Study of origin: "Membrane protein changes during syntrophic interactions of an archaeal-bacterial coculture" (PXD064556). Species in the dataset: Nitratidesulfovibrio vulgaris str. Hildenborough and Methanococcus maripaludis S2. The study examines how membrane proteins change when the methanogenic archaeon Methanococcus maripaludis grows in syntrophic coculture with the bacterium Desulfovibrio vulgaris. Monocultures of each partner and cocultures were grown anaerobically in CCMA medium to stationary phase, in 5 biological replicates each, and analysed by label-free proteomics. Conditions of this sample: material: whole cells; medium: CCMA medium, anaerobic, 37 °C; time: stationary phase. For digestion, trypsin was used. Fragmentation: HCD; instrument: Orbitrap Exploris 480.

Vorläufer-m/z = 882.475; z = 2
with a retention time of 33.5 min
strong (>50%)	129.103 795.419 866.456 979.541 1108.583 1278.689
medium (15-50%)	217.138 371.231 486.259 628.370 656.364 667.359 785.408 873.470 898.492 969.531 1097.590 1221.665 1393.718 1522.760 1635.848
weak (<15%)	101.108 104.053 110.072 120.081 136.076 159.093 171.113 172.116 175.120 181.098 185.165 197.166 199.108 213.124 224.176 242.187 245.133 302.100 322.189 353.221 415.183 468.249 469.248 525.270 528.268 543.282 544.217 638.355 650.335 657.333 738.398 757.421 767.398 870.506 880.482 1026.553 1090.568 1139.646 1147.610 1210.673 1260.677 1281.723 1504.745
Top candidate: KLEDGIEIAGAPTFFR - 99%
Modified residues: none | Molecular formula: C81H126N20O24 | Calculated monoisotopic mass: 1762.9254 Da | Matched intensity: 83% | Backbone bonds with an ion: 13 of 15 | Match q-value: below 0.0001 | Protein: UPF0033 domain-containing protein (MMP1634, Q6LWS2) | Observed mass: 1762.935 Da | Residues whose order the peaks leave open: P12-F14
Fragment matches: y10 at 1108.583, y8 at 866.456, y12 at 1278.689, y7 at 795.419, y9 at 979.541, b4 at 486.259, y5 at 667.359, y14 at 1522.760, y13 at 1393.718, b6 at 656.364, b7 at 785.408, b8 at 898.492, parent-H2O(2+) at 873.470, b9 at 969.531, a6 at 628.370, b11 at 1097.590, b3 at 371.231, y15 at 1635.848, y11 at 1221.665, y6 at 738.398, y1 at 175.120, internal LEDG at 415.183, b2 at 242.187, b3-H2O at 353.221, y5-NH3 at 650.335, b7-H2O at 767.398, b5 at 543.282, b6-H2O at 638.355, b5-H2O at 525.270, y12-H2O at 1260.677, a1 at 101.108, immonium F at 120.081, b10 at 1026.553, internal GI at 171.113, y10-H2O at 1090.568, y2 at 322.189, y14-H2O at 1504.745, internal PT at 199.108, b4-H2O at 468.249, b8-H2O at 880.482, b2-H2O at 224.176, internal PT-H2O at 181.098, internal EDG at 302.100